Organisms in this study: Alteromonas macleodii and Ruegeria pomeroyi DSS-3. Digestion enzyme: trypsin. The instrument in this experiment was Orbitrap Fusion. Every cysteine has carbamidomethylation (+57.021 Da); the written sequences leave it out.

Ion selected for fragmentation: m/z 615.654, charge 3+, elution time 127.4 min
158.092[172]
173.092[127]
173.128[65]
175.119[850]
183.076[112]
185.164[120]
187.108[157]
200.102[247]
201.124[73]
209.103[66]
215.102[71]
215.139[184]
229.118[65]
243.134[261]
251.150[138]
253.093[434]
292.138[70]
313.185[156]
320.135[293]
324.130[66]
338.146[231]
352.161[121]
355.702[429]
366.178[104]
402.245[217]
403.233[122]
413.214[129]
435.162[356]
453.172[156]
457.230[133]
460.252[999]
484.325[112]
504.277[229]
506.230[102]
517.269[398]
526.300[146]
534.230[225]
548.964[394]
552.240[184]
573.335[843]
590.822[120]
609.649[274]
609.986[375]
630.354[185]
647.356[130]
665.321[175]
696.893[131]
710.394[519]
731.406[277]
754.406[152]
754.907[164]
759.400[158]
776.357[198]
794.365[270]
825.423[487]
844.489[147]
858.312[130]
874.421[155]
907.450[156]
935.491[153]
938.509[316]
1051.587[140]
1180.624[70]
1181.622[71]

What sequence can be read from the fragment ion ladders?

Precursor (3+) at m/z 615.654: neutral mass 1843.940 Da.

The y ladder begins at 19.018 (water plus a proton) and is read from the C-terminus:
y1 175.119: +156.101 = R
y3 403.233: +228.114 = a mass that would fit D + L/I, or E + V
y4 460.252: +57.019 = G
y5 573.335: +113.083 = L/I
y6 710.394: +137.059 = H
y7 825.423: +115.029 = D
y8 938.509: +113.086 = L/I
y9 1051.587: +113.078 = L/I
y10 1180.624: +129.037 = E
What is left from the last y ion to MH+: 664.32 = a gap that this step does not resolve

b series (read from the N-terminus; start 1.007, a proton):
b 338.146: +337.139 = a gap that this step does not resolve
b 453.172: +115.026 = D
b 552.240: +99.068 = V
b 665.321: +113.081 = L/I
b 794.365: +129.044 = E
b 907.450: +113.085 = L/I

Sequence with mass gaps: {337.139}DVLELLDHLG{228.114}R. L = Leu or Ile.

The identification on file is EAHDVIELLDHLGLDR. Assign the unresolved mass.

EAH weighs 337.139, for the gap of 337.139.
LD weighs 228.111, for the gap of 228.114.
Calculated mass 1843.943 Da; observed 1843.940 Da.

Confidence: firm
Peaks accounted for: 158.092 y1-17, 173.092 a2, 175.119 y1, 183.076 b2-18, 187.108 int DV-28, 201.124 int LD-28, 209.103 int AH, 215.102 int DV, 215.139 int IE-28, 229.118 int LD, 243.134 int IE, 251.150 int HL, 253.093 int HD, 320.135 b3-18, 324.130 int AHD, 338.146 b3, 352.161 int HDV, 355.702 y6(2+), 366.178 int LDH, 403.233 y3, 413.214 y7(2+), 435.162 b4-18, 453.172 b4, 457.230 int DVIE, 460.252 y4, 526.300 y9(2+), 534.230 b5-18, 548.964 y14(3+), 552.240 b5, 573.335 y5, 590.822 y10(2+), 609.649 precursor-18(3+), 609.986 precursor-17(3+), 647.356 y11(2+), 665.321 b6, 696.893 y12(2+), 710.394 y6, 754.406 y13(2+), 754.907 y13(2+) 13C, 776.357 b7-18, 794.365 b7, 825.423 y7, 907.450 b8, 938.509 y8, 1051.587 y9, 1180.624 y10, 1181.622 y10 13C
Likely interfering peptide: AQLIGFDDAALGAVLSER (3+, m/z 615.99): 200.102 b2, 313.185 b3, 504.277 y4, 731.406 y7, 844.489 y8